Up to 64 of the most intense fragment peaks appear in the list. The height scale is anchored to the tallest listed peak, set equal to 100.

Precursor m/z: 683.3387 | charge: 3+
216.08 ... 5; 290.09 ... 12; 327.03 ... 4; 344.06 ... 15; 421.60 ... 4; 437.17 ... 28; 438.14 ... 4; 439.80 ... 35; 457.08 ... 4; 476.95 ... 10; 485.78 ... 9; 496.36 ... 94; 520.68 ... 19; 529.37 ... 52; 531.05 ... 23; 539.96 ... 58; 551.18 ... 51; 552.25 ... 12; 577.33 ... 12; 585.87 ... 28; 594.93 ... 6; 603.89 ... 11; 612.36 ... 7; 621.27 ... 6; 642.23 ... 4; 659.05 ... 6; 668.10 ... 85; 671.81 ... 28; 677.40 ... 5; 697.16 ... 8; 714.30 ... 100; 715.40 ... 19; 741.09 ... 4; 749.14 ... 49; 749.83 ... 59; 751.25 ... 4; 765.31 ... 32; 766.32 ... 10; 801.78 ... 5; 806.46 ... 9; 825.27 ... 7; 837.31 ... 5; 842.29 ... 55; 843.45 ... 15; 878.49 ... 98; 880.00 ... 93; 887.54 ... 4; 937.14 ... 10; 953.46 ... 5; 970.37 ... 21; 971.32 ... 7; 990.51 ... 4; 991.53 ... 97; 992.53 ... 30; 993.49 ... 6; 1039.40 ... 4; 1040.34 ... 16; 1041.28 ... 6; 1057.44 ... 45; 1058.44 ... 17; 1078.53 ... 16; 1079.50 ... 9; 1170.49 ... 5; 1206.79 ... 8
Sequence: [TMT6plex]-YWGEIISQQYNFDR
Estimated confidence: confident
Calculated mass: 2047.0002 Da
Precursor mass error: -2.9 ppm
Bonds covered: 9 of 13
Source protein: Insulin-degrading enzyme (IDE, P14735)
Taxon: Homo sapiens
Residues whose order the peaks leave open: Y1-E4, D13-R14
Peak assignments:
| m/z | ion |
|---|---|
| 714.30 | y5 |
| 878.49 | b5 |
| 991.53 | b6 |
| 496.36 | b6 2+ |
| 880.00 | b12 2+ |
| 668.10 | b9 2+ |
| 749.83 | b10 2+ |
| 539.96 | b7 2+ |
| 842.29 | y6 |
| 529.37 | y8 2+ |
| 551.18 | y4 |
| 1057.44 | y8 |
| 439.80 | b5 2+ |
| 765.31 | b4 |
| 992.53 | b6 iso1 |
| 437.17 | y3 |
| 585.87 | y9 2+ |
| 970.37 | y7 |
| 520.68 | y8-NH3 2+ or y8-H2O 2+ |
| 715.40 | y5 iso1 |
| 1058.44 | y8 iso1 |
| 1078.53 | b7 |
| 843.45 | y6 iso1 |
| 552.25 | y4 iso1 |
| 290.09 | y2 |
| 603.89 | b8 2+ |
| 766.32 | b4 iso1 |
| 1079.50 | b7 iso1 |
| 485.78 | y7 2+ |
| 806.46 | b11 2+ |
| 697.16 | y5-NH3 |
| 971.32 | y7 iso1 |
| 825.27 | y6-NH3 |
| 594.93 | b8-H2O 2+ |
| 677.40 | prec-H2O 3+ |
| 953.46 | y7-NH3 |
| 1170.49 | y9 |
| 438.14 | y3 iso1 |
| 421.60 | y6 2+ |
| 642.23 | y10 2+ |
| 1039.40 | y8-H2O |

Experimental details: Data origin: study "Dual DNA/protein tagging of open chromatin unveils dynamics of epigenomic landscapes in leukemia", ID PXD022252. The material is from Homo sapiens. Recorded for this sample: material: nuclear lysate; extract: streptavidin enrichment of biotin-tagged chromatin proteins. The digest was prepared with trypsin. The mass spectrometer used was LTQ Orbitrap, with CID as the fragmentation method. MS2 resolution: low (0.5 m/z tolerance).